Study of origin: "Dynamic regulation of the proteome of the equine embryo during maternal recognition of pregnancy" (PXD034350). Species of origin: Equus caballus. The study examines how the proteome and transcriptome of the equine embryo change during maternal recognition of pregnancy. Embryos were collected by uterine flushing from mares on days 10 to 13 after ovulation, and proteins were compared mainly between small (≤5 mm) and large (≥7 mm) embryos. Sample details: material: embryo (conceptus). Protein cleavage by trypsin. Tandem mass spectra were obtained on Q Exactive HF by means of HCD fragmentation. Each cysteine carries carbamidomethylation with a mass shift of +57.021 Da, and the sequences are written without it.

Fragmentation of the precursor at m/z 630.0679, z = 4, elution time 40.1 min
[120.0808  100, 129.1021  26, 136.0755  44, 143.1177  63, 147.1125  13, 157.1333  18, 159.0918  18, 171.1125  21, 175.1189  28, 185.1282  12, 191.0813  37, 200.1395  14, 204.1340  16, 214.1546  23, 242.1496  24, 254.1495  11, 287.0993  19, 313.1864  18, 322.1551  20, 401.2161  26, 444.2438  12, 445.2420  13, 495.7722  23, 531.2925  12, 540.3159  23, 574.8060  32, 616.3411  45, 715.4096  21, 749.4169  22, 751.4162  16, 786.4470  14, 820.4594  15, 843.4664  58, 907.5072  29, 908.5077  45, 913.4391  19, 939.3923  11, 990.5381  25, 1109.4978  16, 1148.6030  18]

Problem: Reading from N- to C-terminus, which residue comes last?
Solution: Arginine (R)

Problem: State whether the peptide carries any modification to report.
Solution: No, there is none to report.

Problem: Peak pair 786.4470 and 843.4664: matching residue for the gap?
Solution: With a residue mass of 57.0215, glycine (G) matches the gap of 57.0194.

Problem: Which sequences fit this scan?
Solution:
1. VANILHDDCAFLSAFGAVSKPER (0.99)

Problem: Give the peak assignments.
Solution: 175.1189 -> y1, 401.2161 -> y3, 616.3411 -> y5, 715.4096 -> y6, 786.4470 -> y7, 843.4664 -> y8, 990.5381 -> y9, 495.7722 -> y9^2, 531.2925 -> y10^2, 1148.6030 -> y11, 574.8060 -> y11^2, 171.1125 -> b2, 1109.4978 -> b10, 143.1177 -> a2, 313.1864 -> internal-SKP, 120.0808 -> immonium F

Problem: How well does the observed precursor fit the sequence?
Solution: That is an error of -2.3 ppm, since the calculated m/z is 630.0693.

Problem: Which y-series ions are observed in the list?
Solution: y1, y3, y5, y6, y7, y8, y9, y10 and y11.